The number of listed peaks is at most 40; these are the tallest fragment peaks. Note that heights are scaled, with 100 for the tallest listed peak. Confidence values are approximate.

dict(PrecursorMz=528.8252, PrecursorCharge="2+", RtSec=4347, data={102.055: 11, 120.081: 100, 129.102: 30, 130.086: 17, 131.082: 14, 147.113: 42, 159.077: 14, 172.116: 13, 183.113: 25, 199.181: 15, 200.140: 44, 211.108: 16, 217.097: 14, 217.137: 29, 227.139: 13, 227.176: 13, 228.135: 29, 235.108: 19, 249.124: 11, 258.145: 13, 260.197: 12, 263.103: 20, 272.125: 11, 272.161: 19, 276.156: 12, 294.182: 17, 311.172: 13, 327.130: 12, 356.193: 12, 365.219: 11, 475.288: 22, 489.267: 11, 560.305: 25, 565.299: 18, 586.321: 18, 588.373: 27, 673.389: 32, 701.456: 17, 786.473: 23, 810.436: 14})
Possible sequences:
#1 LNQLLNTIK (high, 99%)
Modified residues: none
Share of listed intensity explained: 32%
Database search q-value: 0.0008
Protein: Transcriptional regulator, IclR family, C-terminal domain protein (HMPREF0397_0447, D5RB62)
Organism: Fusobacterium nucleatum
Observed mass: 1055.636 Da
Stretches of unproven order: L1-N2, N6-T7
Marked peaks: 129.102 (y1-H2O), 130.086 (y1-NH3), 147.113 (y1), 200.140 (a2), 211.108 (b2-NH3), 228.135 (b2), 260.197 (y2), 356.193 (b3), 475.288 (y4), 588.373 (y5), 701.456 (y6)

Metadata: Sample origin: Fusobacterium nucleatum subsp. nucleatum ATCC 23726. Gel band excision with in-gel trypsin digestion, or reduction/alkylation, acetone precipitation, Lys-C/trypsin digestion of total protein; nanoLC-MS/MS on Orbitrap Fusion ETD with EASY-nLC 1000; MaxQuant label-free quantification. Sample conditions: strain: ATCC 23726; material: cells; genome: NZ_CP028109.1. The proteins had been digested by trypsin. Instrument: Orbitrap Fusion (fragmentation by HCD).